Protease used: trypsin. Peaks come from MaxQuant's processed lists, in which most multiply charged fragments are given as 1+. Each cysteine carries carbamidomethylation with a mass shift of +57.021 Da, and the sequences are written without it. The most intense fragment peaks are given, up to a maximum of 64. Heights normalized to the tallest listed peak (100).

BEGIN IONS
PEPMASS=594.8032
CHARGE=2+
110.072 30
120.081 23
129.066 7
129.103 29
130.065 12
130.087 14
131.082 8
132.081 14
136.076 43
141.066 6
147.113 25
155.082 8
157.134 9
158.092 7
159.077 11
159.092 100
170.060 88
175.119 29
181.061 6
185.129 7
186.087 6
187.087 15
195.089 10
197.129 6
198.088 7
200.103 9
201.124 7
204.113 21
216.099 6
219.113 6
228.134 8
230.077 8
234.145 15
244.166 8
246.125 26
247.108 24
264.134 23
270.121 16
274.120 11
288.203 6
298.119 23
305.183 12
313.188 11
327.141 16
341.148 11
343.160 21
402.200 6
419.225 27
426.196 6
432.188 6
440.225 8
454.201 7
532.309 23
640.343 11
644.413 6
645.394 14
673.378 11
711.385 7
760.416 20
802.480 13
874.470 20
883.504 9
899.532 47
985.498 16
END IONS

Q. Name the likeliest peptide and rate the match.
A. WQNDIINASK, high, 99%

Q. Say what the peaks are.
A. 129.10 y1-H2O | 130.09 y1-NH3 | 147.11 y1 | 159.09 imm(W) | 234.15 y2 | 298.12 b2-NH3 | 305.18 y3 | 343.16 int(NDI) | 402.20 y4-NH3 | 419.23 y4 | 532.31 y5 | 645.39 y6 | 760.42 y7 | 874.47 y8 | 985.50 y9-NH3

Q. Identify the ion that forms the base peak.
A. The identity of the m/z 159.092 peak is imm(W): the immonium ion of tryptophan.

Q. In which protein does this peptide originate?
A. GRIP and coiled-coil domain-containing protein 2 isoform X1 (LOC118263096, A0A9R0CVN5, Spodoptera frugiperda), residues 284 to 293; number of other genes with the same peptide: 1.

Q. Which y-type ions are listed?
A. y1, y2, y3, y4, y5, y6, y7 and y8.